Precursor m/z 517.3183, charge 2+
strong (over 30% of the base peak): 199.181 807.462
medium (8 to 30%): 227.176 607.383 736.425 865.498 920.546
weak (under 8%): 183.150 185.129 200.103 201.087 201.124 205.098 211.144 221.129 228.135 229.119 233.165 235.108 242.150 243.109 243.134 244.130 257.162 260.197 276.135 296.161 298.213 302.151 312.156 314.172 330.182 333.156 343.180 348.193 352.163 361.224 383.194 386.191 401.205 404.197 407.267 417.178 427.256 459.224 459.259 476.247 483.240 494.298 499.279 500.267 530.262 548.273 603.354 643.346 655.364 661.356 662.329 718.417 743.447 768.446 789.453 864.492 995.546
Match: IIAELSFLK [99%]
PTMs: none
Elemental formula: C50H84N10O13
Calculated monoisotopic mass: 1032.6219 Da
Explained intensity: 72%
Bond coverage: 7 of 8
Protein match: Nucleoporin NUP192 (NUP192, P47054)
Position in protein: 1546-1554
Species: Saccharomyces cerevisiae
Observed mass: 1032.622 Da
Order not shown by the fragments: L8-K9
Fragment matches:
185.129 internal IA
199.181 a2
201.087 internal AE
201.124 internal LS
227.176 b2
235.108 internal SF
243.134 internal EL
260.197 y2
296.161 internal IAE-18
298.213 b3
314.172 internal IAE
330.182 internal LSF-18
348.193 internal LSF
401.205 internal AELS
407.267 y3
427.256 b4
494.298 y4
607.383 y5
718.417 y6-18
736.425 y6
789.453 y7-18
807.462 y7
920.546 y8

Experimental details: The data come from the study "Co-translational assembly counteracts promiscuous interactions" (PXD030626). Taxonomy: Saccharomyces cerevisiae. Sample details: material: affinity pull-down eluate. Proteins were cut into peptides with trypsin. Data acquired on Orbitrap Fusion Lumos. Where isotope peaks gave a fragment's charge, it was converted to its singly charged m/z.